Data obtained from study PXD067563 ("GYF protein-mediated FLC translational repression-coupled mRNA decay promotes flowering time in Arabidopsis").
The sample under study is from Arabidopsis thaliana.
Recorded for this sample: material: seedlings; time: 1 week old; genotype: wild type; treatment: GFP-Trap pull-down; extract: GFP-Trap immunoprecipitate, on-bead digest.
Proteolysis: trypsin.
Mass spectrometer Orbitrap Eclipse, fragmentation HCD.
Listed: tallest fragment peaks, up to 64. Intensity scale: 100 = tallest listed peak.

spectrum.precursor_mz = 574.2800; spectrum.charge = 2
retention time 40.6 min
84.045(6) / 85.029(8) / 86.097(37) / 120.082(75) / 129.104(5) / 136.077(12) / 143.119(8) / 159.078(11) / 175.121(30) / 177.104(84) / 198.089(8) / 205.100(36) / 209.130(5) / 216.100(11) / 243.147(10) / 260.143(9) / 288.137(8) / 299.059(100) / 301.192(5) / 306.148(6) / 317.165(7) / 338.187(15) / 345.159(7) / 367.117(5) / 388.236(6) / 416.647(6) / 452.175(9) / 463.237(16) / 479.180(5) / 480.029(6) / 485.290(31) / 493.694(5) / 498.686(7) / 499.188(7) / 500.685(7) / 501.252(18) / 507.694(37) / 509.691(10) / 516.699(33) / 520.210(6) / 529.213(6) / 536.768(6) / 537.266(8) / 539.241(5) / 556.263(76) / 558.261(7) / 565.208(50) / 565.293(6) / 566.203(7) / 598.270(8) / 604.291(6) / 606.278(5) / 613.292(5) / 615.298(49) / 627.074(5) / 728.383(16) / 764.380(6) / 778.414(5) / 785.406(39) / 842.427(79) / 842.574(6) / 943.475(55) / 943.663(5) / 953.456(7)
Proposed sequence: GFTGGLNYYR
Certainty: almost certain
Calculated mass: 1146.5458 Da; Error: -0.3 ppm; Share of listed intensity explained: 54%
Peaks accounted for:
| m/z | ion |
|---|---|
| 175.121 | y1 |
| 338.187 | y2 |
| 501.252 | y3 |
| 615.298 | y4 |
| 728.383 | y5 |
| 785.406 | y6 |
| 842.427 | y7 |
| 943.475 | y8 |
| 205.100 | b2 |
| 306.148 | b3 |
| 598.270 | y4-NH3 |
| 463.237 | y8-H2O++ |
| 536.768 | y9-H2O++ |
| 537.266 | y9-NH3++ |
| 288.137 | b3-H2O |
| 345.159 | b4-H2O |
| 177.104 | a2 |
| 159.078 | int. TG |
| 198.089 | int. TGG-H2O |
| 216.100 | int. TGG |
| 86.097 | imm. L/I |
| 120.082 | imm. F |
| 136.077 | imm. Y |